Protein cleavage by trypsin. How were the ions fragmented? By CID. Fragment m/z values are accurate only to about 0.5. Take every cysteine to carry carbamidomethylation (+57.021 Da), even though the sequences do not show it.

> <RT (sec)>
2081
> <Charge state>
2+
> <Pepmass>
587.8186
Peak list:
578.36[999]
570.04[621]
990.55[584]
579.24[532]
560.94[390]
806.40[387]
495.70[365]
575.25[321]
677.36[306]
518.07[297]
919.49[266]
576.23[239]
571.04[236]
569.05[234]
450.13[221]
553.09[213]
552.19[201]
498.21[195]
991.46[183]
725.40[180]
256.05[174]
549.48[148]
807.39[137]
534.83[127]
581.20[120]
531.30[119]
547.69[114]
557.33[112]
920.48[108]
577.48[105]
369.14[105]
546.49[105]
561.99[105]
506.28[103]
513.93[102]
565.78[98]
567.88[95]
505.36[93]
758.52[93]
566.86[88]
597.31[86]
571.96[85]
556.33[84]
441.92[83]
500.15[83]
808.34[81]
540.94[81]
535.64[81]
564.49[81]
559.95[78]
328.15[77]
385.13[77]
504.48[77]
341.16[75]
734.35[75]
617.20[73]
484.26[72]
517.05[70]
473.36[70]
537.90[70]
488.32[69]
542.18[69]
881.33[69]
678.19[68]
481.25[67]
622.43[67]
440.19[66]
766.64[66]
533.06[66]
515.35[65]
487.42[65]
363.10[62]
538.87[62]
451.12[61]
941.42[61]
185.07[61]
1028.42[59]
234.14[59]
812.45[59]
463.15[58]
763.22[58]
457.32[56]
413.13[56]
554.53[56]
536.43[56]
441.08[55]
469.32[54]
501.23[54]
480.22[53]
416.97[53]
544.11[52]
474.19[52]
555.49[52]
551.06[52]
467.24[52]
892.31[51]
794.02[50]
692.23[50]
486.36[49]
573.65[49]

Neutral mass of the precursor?
The expression (m/z − 1.00728) × 2 evaluates to 1173.623 Da.

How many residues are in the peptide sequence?
Residues: 11.

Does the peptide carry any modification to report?
No, there is none to report.

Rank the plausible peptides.
#1 AIALEVQSESK: confident

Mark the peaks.
185.07  b2
234.14  y2
256.05  b3
363.10  y3
369.14  b4
450.13  y4
451.12  y4 M+1
480.22  b5-H2O
495.70  y9²⁺
498.21  b5
578.36  y5
597.31  b6
677.36  y6
678.19  y6 M+1
725.40  b7
806.40  y7
807.39  y7 M+1
812.45  b8
919.49  y8
920.48  y8 M+1
941.42  b9
990.55  y9
991.46  y9 M+1

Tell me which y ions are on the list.
y2, y3, y4, y5, y6, y7, y8 and y9.